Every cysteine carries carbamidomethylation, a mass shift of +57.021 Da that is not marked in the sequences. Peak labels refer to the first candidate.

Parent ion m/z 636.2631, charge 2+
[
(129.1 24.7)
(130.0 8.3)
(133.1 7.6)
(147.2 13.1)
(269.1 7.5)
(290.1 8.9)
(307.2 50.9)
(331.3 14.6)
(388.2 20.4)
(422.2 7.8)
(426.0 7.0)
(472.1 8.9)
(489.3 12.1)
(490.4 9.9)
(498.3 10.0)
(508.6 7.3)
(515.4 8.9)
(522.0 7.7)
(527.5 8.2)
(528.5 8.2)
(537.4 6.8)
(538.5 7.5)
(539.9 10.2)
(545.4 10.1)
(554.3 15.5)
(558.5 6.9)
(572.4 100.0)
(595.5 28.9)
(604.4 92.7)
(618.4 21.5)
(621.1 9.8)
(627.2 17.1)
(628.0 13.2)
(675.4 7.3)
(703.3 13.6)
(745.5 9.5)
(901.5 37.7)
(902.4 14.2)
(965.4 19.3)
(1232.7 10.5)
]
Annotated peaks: y1-H2O = 129.1 | y1 = 147.2 | b2-NH3 = 269.1 | y2-NH3 = 290.1 | y2 = 307.2 | y3 = 422.2 | b5-NH3 = 498.3 | b6-H2O = 554.3 | b6 = 572.4 | prec-H2O^2 = 627.2 | a7 = 675.4 | b7 = 703.3 | b9 = 965.4
Leading candidate: ERTGAGMM(+15.99)DCK [high, 95%]
PTMs: oxidation on M8; Molecular formula: C47H82N16O19S3; Cleavages seen: 5 of 10; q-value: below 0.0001; Observed mass: 1270.512 Da

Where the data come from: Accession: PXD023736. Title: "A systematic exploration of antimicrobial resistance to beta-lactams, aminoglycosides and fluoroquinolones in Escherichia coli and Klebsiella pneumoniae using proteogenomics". The origin of the sample is Escherichia coli. Sample conditions: material: cell pellet; medium: Mueller-Hinton II broth; time: overnight culture. The protein sample was treated with trypsin for digestion. Instrument and fragmentation method: Orbitrap Fusion Lumos, HCD. Low-resolution MS/MS; allow 0.5 m/z on fragment masses.